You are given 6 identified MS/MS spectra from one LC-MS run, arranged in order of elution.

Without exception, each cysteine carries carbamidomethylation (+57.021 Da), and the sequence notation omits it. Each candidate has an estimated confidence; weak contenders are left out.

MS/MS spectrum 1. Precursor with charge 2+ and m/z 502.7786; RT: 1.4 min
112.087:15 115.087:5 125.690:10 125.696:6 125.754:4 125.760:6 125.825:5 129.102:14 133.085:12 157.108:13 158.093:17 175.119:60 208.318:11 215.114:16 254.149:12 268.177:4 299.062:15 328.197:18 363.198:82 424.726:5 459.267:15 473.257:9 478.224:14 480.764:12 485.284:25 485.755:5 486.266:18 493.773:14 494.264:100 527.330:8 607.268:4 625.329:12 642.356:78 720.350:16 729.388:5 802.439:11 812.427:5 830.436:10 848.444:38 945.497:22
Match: RKLEDSTR (firm)
Mods: none; Precursor error: +1.6 ppm; Bond coverage: 7 of 7; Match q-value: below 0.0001
What each peak is:
112.087 15 R-NH3 immonium
115.087 5 unknown
125.690 10 unknown
125.696 6 unknown
125.754 4 unknown
125.760 6 unknown
125.825 5 unknown
129.102 14 unknown
133.085 12 unknown
157.108 13 y1-H2O
158.093 17 y1-NH3
175.119 60 y1
208.318 11 unknown
215.114 16 unknown
254.149 12 unknown
268.177 4 b2-NH3
299.062 15 unknown
328.197 18 unknown
363.198 82 y3
424.726 5 y7++
459.267 15 unknown
473.257 9 unknown
478.224 14 y4
480.764 12 unknown
485.284 25 unknown
485.755 5 unknown
486.266 18 unknown
493.773 14 precursor-H2O++
494.264 100 precursor-NH3++
527.330 8 b4
607.268 4 y5
625.329 12 b5-NH3
642.356 78 b5
720.350 16 y6
729.388 5 b6
802.439 11 a7
812.427 5 b7-H2O
830.436 10 b7
848.444 38 y7
945.497 22 unknown

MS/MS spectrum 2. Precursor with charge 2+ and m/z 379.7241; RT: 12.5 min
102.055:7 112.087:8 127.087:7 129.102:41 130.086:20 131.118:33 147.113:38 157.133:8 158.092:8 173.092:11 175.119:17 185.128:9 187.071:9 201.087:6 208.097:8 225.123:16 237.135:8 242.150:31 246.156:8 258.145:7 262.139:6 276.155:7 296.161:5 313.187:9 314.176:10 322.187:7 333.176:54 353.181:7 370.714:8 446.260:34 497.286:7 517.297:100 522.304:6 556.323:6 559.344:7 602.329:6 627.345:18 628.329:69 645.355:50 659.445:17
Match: IQALGEK (firm)
Mods: none; Precursor error: +0.3 ppm; Bond coverage: 6 of 6; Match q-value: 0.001
What each peak is:
102.055 7 E immonium
112.087 8 unknown
127.087 7 unknown
129.102 41 y1-H2O
130.086 20 y1-NH3
131.118 33 unknown
147.113 38 y1
157.133 8 internal AL-CO
158.092 8 unknown
173.092 11 unknown
175.119 17 unknown
185.128 9 internal AL
187.071 9 internal GE
201.087 6 unknown
208.097 8 unknown
225.123 16 b2-NH3
237.135 8 unknown
242.150 31 b2
246.156 8 unknown
258.145 7 y2-H2O
262.139 6 unknown
276.155 7 y2
296.161 5 b3-NH3
313.187 9 b3
314.176 10 y6-H2O++
322.187 7 unknown
333.176 54 y3
353.181 7 unknown
370.714 8 precursor-H2O++
446.260 34 y4
497.286 7 unknown
517.297 100 y5
522.304 6 unknown
556.323 6 unknown
559.344 7 unknown
602.329 6 unknown
627.345 18 y6-H2O
628.329 69 y6-NH3
645.355 50 y6
659.445 17 unknown

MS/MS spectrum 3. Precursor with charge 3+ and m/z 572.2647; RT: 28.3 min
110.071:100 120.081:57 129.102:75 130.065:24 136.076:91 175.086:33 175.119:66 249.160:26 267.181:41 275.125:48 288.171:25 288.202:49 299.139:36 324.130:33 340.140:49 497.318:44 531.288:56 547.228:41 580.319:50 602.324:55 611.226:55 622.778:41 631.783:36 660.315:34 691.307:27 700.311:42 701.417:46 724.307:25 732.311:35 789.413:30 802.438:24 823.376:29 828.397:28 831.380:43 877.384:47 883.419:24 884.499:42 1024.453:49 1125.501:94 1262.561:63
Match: LKADDDGIYLCEM(ox)R (good)
Mods: oxidation on M13; Precursor error: +1.2 ppm; Bond coverage: 4 of 13; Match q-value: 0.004
What each peak is:
110.071 100 unknown
120.081 57 unknown
129.102 75 unknown
130.065 24 unknown
136.076 91 Y immonium
175.086 33 unknown
175.119 66 y1
249.160 26 unknown
267.181 41 unknown
275.125 48 unknown
288.171 25 unknown
288.202 49 unknown
299.139 36 unknown
324.130 33 unknown
340.140 49 unknown
497.318 44 unknown
531.288 56 unknown
547.228 41 y4-CH4SO
580.319 50 unknown
602.324 55 unknown
611.226 55 y4
622.778 41 unknown
631.783 36 unknown
660.315 34 y5-CH4SO
691.307 27 unknown
700.311 42 unknown
701.417 46 unknown
724.307 25 y5
732.311 35 unknown
789.413 30 unknown
802.438 24 unknown
823.376 29 y6-CH4SO
828.397 28 b8
831.380 43 unknown
877.384 47 unknown
883.419 24 unknown
884.499 42 unknown
1024.453 49 unknown
1125.501 94 unknown
1262.561 63 unknown

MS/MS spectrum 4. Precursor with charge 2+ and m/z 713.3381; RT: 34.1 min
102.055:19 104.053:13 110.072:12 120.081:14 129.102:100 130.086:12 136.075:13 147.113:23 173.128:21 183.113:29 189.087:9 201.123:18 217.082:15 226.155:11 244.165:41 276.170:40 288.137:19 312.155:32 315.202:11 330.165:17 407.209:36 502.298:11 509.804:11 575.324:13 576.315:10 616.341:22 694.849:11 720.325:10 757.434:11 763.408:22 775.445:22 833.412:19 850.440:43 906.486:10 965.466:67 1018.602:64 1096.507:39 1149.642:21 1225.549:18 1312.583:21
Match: LSEMDSFNNQLK (firm)
Mods: none; Precursor error: +0.7 ppm; Bond coverage: 9 of 11; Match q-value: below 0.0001
What each peak is:
102.055 19 E immonium
104.053 13 M immonium
110.072 12 unknown
120.081 14 F immonium
129.102 100 y1-H2O
130.086 12 y1-NH3
136.075 13 unknown
147.113 23 y1
173.128 21 a2
183.113 29 b2-H2O
189.087 9 internal SE-CO
201.123 18 b2
217.082 15 internal SE
226.155 11 unknown
244.165 41 unknown
276.170 40 unknown
288.137 19 unknown
312.155 32 b3-H2O
315.202 11 unknown
330.165 17 b3
407.209 36 unknown
502.298 11 y4
509.804 11 unknown
575.324 13 unknown
576.315 10 unknown
616.341 22 y5
694.849 11 unknown
720.325 10 unknown
757.434 11 unknown
763.408 22 y6
775.445 22 unknown
833.412 19 y7-NH3
850.440 43 y7
906.486 10 unknown
965.466 67 y8
1018.602 64 unknown
1096.507 39 y9
1149.642 21 unknown
1225.549 18 y10
1312.583 21 y11

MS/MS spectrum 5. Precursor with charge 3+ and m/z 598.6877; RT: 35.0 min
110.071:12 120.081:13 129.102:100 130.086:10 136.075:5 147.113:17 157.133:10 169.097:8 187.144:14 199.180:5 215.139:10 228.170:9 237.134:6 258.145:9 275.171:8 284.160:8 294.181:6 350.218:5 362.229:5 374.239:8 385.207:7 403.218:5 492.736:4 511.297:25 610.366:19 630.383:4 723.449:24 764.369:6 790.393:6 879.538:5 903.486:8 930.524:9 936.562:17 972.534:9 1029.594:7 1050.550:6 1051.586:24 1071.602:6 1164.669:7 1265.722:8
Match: VKSTITLDGGVLVHVQK (firm)
Mods: none; Precursor error: +0.1 ppm; Bond coverage: 13 of 16; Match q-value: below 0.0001
What each peak is:
110.071 12 H immonium
120.081 13 unknown
129.102 100 y1-H2O
130.086 10 y1-NH3
136.075 5 unknown
147.113 17 y1
157.133 10 unknown
169.097 8 unknown
187.144 14 internal TI-CO
199.180 5 unknown
215.139 10 internal TI
228.170 9 b2
237.134 6 internal VH
258.145 9 y2-NH3
275.171 8 y2
284.160 8 unknown
294.181 6 unknown
350.218 5 internal LVH
362.229 5 y6++
374.239 8 y3
385.207 7 unknown
403.218 5 internal STIT
492.736 4 unknown
511.297 25 y4
610.366 19 y5
630.383 4 b6
723.449 24 y6
764.369 6 unknown
790.393 6 unknown
879.538 5 y8
903.486 8 unknown
930.524 9 unknown
936.562 17 y9
972.534 9 b10
1029.594 7 unknown
1050.550 6 unknown
1051.586 24 y10
1071.602 6 b11
1164.669 7 y11
1265.722 8 y12

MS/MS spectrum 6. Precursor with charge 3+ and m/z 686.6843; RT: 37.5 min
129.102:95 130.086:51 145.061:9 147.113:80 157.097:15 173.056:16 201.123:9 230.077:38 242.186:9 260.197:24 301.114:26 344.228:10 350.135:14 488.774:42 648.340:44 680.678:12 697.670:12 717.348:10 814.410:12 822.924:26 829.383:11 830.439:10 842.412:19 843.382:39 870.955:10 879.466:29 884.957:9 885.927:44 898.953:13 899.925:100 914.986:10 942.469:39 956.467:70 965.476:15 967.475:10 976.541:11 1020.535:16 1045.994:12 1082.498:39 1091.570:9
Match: DGGALGRGPWDSSDRSALLK (firm)
Mods: none; Precursor error: +1.0 ppm; Bond coverage: 11 of 19; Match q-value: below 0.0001
What each peak is:
129.102 95 y1-H2O
130.086 51 y1-NH3
145.061 9 a2
147.113 80 y1
157.097 15 unknown
173.056 16 b2
201.123 9 unknown
230.077 38 b3
242.186 9 y2-H2O
260.197 24 y2
301.114 26 b4
344.228 10 y6++
350.135 14 unknown
488.774 42 y9++
648.340 44 y19+++
680.678 12 precursor-H2O+++
697.670 12 unknown
717.348 10 unknown
814.410 12 y15-NH3++
822.924 26 y15++
829.383 11 unknown
830.439 10 unknown
842.412 19 unknown
843.382 39 b17++
870.955 10 y16-NH3++
879.466 29 y16++
884.957 9 unknown
885.927 44 unknown
898.953 13 unknown
899.925 100 b18++
914.986 10 y17++
942.469 39 unknown
956.467 70 b19++
965.476 15 unknown
967.475 10 b10
976.541 11 y9
1020.535 16 unknown
1045.994 12 unknown
1082.498 39 b11
1091.570 9 y10

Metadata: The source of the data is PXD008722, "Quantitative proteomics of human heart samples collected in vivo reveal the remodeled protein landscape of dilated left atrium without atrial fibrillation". The biological source of the sample is Homo sapiens. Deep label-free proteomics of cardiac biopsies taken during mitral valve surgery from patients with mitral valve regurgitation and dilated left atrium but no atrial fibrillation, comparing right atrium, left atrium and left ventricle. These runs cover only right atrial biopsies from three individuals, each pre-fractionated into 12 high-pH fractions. Experimental condition: material: right atrium biopsy; clinical group: mitral valve regurgitation; fraction: 6. Protein cleavage by trypsin. Fragment spectra were generated by HCD and measured on Q Exactive.